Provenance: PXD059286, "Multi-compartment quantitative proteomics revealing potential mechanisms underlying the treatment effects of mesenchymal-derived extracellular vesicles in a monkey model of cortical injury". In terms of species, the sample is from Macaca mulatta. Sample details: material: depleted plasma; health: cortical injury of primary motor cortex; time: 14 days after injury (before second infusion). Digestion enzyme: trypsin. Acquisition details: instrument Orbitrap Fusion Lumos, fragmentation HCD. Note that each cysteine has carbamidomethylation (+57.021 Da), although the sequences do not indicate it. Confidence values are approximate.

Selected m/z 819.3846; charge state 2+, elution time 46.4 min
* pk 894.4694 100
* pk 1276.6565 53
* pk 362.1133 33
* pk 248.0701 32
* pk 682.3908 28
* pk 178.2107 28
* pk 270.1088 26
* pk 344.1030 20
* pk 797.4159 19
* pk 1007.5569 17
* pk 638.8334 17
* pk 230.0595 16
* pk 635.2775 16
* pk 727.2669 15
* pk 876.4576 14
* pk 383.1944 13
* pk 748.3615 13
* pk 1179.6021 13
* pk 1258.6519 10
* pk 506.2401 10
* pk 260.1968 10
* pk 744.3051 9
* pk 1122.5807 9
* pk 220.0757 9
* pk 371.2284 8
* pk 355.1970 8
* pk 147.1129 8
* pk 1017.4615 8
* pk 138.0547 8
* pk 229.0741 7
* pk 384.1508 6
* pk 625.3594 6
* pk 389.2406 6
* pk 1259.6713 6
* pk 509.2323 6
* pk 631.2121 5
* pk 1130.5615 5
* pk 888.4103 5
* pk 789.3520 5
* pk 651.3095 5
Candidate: CSNPGDLPN(deam)GHVEIK
Confidence: secure
PTMs: deamidation on N9
Precursor error: +1.9 ppm
Matched intensity: 83%
Bond coverage: 11 of 14
Order not shown by the fragments: C1-S2, G10-V12
Fragment matches: 147.1129 is y1, 220.0757 is a2, 230.0595 is b2-H2O, 248.0701 is b2, 260.1968 is y2, 270.1088 is int(PGD), 344.1030 is b3-H2O, 362.1133 is b3, 371.2284 is y3-H2O, 383.1944 is int(PGDL), 384.1508 is int(NPGD), 389.2406 is y3, 506.2401 is int(PN(deam)GHV), 631.2121 is b6, 635.2775 is int(PN(deam)GHVE), 638.8334 is y12++, 682.3908 is y6, 727.2669 is b7-NH3, 744.3051 is b7, 797.4159 is y7, 876.4576 is y8-H2O, 894.4694 is y8, 1007.5569 is y9, 1122.5807 is y10, 1179.6021 is y11, 1258.6519 is y12-H2O, 1276.6565 is y12